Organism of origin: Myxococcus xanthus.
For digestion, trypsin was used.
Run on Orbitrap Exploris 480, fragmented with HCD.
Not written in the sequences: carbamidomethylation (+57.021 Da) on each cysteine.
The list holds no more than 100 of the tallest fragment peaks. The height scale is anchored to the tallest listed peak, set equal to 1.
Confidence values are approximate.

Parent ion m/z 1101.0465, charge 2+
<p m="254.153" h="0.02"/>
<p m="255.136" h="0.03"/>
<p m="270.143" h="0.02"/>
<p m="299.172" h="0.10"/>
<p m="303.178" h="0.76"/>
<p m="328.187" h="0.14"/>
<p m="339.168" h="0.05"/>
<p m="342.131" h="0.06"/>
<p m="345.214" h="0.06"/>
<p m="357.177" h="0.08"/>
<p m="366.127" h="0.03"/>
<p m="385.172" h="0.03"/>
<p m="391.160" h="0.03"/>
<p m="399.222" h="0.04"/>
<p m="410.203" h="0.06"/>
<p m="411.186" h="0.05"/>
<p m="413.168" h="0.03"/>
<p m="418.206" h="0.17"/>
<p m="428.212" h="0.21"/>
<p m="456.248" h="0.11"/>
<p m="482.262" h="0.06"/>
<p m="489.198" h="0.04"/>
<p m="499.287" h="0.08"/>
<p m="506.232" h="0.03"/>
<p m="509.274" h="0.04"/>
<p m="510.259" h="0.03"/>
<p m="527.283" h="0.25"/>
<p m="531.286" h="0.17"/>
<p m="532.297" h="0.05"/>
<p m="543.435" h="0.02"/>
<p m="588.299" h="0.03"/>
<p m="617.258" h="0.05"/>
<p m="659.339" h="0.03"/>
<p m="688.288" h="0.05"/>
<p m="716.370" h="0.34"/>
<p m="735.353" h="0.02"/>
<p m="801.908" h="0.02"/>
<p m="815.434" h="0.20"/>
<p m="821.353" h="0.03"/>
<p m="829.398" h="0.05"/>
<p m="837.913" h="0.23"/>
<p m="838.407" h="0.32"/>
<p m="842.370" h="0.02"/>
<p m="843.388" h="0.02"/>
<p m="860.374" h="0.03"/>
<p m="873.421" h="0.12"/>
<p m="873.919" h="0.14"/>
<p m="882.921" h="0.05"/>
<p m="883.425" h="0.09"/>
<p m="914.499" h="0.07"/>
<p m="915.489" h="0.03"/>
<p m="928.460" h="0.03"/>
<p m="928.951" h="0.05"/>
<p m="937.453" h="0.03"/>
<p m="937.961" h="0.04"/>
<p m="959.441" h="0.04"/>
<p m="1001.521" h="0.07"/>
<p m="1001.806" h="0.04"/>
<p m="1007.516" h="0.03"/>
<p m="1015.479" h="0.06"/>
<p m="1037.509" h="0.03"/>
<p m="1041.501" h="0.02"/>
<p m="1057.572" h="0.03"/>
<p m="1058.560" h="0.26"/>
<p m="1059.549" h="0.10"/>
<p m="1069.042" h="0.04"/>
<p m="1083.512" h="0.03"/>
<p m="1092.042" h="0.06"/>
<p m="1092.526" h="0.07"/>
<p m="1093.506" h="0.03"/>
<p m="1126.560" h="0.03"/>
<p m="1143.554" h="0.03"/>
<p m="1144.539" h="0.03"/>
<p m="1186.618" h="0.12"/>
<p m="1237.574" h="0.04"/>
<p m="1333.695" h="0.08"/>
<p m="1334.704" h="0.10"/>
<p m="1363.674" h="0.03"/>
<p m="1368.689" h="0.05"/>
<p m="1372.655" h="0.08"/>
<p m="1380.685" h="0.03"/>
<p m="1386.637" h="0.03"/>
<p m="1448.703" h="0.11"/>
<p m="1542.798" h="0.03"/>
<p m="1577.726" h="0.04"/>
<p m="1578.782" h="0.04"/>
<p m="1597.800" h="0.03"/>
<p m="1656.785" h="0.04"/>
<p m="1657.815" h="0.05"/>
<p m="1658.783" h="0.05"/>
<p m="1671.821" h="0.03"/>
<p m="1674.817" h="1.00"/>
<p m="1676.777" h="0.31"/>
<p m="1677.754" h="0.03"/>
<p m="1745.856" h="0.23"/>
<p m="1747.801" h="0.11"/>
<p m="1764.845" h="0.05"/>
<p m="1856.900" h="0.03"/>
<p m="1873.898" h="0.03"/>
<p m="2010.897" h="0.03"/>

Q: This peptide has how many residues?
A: 20 residues in total.

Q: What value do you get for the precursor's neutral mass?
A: 2200.078 Da, calculated as (m/z − 1.00728) × 2.

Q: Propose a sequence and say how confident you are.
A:
1. VEVQAPEDFQGSVVGQLN[Deamidated]QR (99%)

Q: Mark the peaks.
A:
internal VQA	299.172
y2	303.178
b3	328.187
internal EVQ-H2O	339.168
internal PED	342.131
internal EVQ	357.177
internal DFQ	391.160
internal APED	413.168
y3	418.206
internal EVQA	428.212
b4	456.248
internal PEDF	489.198
a5	499.287
b5-H2O	509.274
b5-NH3	510.259
b5	527.283
y4	531.286
internal PEDFQ	617.258
y5	659.339
y6	716.370
b7-H2O	735.353
y7	815.434
y15-NH3 2+	829.398
y15 2+	837.913
y15 2+ iso1	838.407
y16 2+	873.421
y16 2+ iso1	873.919
y8	914.499
y17-H2O 2+	928.460
y17-NH3 2+	928.951
y17 2+	937.453
y17 2+ iso1	937.961
y9	1001.521
b9	1015.479
y10	1058.560
p-H2O 2+	1092.042
p-NH3 2+	1092.526
b10	1143.554
y11	1186.618
y12	1333.695
y12 iso1	1334.704
b13	1386.637
y13	1448.703
y14	1577.726
y15-H2O	1656.785
y15-NH3	1657.815
y15	1674.817
y16	1745.856
y17-NH3	1856.900
y17	1873.898

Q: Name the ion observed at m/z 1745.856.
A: m/z: 1745.856 | Ion: y16 | Description: the last 16 residues (APEDFQGSVVGQLNQR), charge 1+

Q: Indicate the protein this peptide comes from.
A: Elongation factor G 1 (fusA1, Q1D9P5), residues 609 to 628.